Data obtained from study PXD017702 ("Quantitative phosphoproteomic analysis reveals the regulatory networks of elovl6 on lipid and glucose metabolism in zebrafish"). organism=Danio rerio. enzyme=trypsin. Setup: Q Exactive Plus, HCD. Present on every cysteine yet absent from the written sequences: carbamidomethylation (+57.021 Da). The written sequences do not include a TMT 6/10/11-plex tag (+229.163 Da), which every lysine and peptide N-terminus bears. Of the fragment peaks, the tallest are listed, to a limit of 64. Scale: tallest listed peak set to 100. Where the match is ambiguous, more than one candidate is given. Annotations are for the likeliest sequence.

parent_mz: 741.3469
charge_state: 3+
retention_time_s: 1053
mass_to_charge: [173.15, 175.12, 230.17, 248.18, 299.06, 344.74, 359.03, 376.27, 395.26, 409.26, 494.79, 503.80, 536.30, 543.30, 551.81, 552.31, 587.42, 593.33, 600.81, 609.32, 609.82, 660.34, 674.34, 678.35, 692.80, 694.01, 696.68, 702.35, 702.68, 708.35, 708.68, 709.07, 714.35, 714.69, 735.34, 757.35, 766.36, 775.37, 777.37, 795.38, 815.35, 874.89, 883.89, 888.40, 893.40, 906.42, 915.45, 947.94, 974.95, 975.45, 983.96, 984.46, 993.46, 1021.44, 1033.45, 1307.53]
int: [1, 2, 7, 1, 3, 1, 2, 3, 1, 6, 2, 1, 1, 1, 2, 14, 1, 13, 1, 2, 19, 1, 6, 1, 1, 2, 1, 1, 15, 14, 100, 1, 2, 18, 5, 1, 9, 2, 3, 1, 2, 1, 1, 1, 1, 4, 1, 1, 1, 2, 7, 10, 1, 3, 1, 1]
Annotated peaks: y1 at 376.27, y2 at 536.30, y3 at 593.33, y4 at 708.35, b1 at 587.42, b2 2+ at 344.74, b3 2+ at 409.26, b5 2+ at 494.79, b6 2+ at 552.31, b7 2+ at 609.82, b8 2+ at 674.34, b10 2+ at 815.35, y5-H3PO4 at 777.37, y6-H3PO4 at 906.42, y7-H3PO4 at 1021.44, y10-H3PO4 at 1307.53, b6-H2O 2+ at 543.30, b7-H2O 2+ at 600.81, b10-H3PO4 2+ at 766.36, b12-H3PO4 2+ at 874.89, parent-H3PO4 3+ at 708.68, parent-H2O 3+ at 735.34, whole tag at 230.17
Suggested sequence: KTEGNDDES[Phospho]DGCK (prob. 99%)
Monoisotopic mass: 2221.0178 Da | Precursor error: +0.5 ppm | Intensity explained: 71% | Bonds covered: 11 of 12 | Protein: Deoxynucleotidyltransferase terminal-interacting protein 2 (dnttip2, A0A8N7UZA2) | Species: Danio rerio | Order taken from the database: G4-N5